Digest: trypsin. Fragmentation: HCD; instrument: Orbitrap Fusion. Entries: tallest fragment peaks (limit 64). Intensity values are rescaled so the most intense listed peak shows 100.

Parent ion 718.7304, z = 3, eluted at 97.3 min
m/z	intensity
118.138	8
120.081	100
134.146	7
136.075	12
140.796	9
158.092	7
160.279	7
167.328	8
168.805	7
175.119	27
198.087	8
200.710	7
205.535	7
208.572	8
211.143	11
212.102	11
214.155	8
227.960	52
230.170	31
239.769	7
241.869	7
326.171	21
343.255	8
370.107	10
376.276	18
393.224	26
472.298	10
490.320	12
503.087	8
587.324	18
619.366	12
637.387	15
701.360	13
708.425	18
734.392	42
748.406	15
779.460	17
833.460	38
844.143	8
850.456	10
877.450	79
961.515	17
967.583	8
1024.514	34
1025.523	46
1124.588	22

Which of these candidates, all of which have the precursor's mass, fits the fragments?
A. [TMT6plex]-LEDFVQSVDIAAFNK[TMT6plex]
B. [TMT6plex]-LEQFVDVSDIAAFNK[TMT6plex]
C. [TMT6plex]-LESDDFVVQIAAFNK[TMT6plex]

Candidate A. The counts of b and y ions that match are 11 for A, 8 for B and 7 for C.

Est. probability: 99%
Peak identities:
* 120.08 = imm F
* 230.17 = tag ion
* 343.26 = b1
* 376.28 = y1
* 472.30 = b2
* 490.32 = y2
* 587.32 = b3
* 637.39 = y3
* 708.43 = y4
* 734.39 = b4
* 779.46 = y5
* 833.46 = b5
* 961.52 = b6